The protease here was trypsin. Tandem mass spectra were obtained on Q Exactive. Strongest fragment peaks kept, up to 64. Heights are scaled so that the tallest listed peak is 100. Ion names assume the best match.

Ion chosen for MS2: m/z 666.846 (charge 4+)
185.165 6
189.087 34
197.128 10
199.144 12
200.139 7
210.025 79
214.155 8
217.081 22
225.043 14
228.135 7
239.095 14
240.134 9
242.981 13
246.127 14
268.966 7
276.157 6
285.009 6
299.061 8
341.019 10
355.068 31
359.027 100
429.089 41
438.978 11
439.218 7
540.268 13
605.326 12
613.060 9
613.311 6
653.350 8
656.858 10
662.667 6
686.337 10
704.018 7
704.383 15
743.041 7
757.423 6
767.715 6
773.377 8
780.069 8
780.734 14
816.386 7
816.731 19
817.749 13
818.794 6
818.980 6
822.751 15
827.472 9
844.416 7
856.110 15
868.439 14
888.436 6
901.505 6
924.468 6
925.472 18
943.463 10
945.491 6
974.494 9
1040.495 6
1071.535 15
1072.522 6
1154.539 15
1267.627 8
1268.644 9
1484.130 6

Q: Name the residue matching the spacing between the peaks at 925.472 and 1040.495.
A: The interval measures 115.023 and matches aspartate (D), residue mass 115.027.

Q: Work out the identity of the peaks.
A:
276.157  y2
439.218  y3
540.268  y4
653.350  y5
868.439  y7
925.472  y8
1040.495  y9
1154.539  y10
1267.627  y11
704.018  y18+++
780.069  y20+++
822.751  y21+++
199.144  b2

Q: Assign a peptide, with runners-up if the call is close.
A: VVQLDVRDNMVKLNDGSQITYEK
Estimated confidence: 0.99
Alternative assignments: none in contention

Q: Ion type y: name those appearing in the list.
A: y2, y3, y4, y5, y7, y8, y9, y10, y11, y18, y20 and y21.